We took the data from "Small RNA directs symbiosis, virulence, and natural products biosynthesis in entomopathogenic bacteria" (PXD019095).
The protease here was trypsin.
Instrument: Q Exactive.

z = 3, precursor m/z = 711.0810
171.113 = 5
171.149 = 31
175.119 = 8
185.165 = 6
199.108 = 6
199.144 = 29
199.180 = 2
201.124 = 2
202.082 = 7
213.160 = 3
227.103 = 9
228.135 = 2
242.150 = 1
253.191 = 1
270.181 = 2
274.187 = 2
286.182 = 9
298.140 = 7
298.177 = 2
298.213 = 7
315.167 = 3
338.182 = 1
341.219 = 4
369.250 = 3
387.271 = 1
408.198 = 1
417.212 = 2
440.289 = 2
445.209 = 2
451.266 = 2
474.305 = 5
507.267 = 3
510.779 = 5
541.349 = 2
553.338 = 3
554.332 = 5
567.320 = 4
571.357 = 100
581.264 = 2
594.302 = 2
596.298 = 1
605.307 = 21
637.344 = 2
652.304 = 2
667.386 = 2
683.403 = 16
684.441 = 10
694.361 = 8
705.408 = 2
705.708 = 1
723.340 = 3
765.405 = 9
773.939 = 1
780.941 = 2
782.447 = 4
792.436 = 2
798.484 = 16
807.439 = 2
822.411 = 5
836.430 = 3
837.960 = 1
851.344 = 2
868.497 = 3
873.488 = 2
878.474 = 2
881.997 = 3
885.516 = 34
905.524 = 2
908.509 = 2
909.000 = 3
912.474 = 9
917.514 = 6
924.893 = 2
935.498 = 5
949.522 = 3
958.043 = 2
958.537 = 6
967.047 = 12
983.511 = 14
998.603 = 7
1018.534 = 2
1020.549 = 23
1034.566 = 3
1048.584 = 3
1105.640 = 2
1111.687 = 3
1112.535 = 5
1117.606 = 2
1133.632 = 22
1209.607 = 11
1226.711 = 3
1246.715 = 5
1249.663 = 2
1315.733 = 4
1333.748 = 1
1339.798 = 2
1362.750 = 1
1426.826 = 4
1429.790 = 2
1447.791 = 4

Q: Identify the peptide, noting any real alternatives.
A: VVVAAGAHSLDLLSNIPSIVR
Chance of being right: 0.99

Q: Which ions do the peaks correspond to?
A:
y(1): 175.12
y(2): 274.19
y(3): 387.27
y(4): 474.31
y(5): 571.36
y(5)^2: 286.18
y(6): 684.44
y(7): 798.48
y(8): 885.52
y(9): 998.60
y(10): 1111.69
y(11): 1226.71
y(12): 1339.80
y(13): 1426.83
y(14)^2: 782.45
y(17)^2: 882.00
y(18)^2: 917.51
y(19)^2: 967.05
b(2): 199.14
b(3): 298.21
b(4): 369.25
b(5): 440.29
b(8): 705.41
b(9): 792.44
b(10): 905.52
b(11): 1020.55
b(11)^2: 510.78
b(12): 1133.63
b(12)^2: 567.32
b(13): 1246.72
b(14): 1333.75
b(15): 1447.79
b(16)^2: 780.94
y(5)-17: 554.33
y(8)-17: 868.50
y(14)-17^2: 773.94
y(16)-17^2: 837.96
y(17)-17^2: 873.49
y(18)-18^2: 908.51
y(18)-17^2: 909.00
y(19)-18^2: 958.04
y(19)-17^2: 958.54
b(14)-18: 1315.73
b(15)-18: 1429.79
a(2): 171.15
a(12): 1105.64
internal-VA: 171.11
internal-IV-28: 185.17
internal-SL: 201.12
internal-SN: 202.08
internal-IV: 213.16
internal-NI: 228.14
internal-VAA: 242.15
internal-VVA: 270.18
internal-IPS: 298.18
internal-LSN: 315.17
internal-HSL: 338.18
internal-VVAA: 341.22

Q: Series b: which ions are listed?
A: b2, b3, b4, b5, b8, b9, b10, b11, b12, b13, b14, b15 and b16.

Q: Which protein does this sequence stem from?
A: FAD-dependent oxidoreductase (GPY51_05065, A0A6L9JGM6), residues 214 to 234.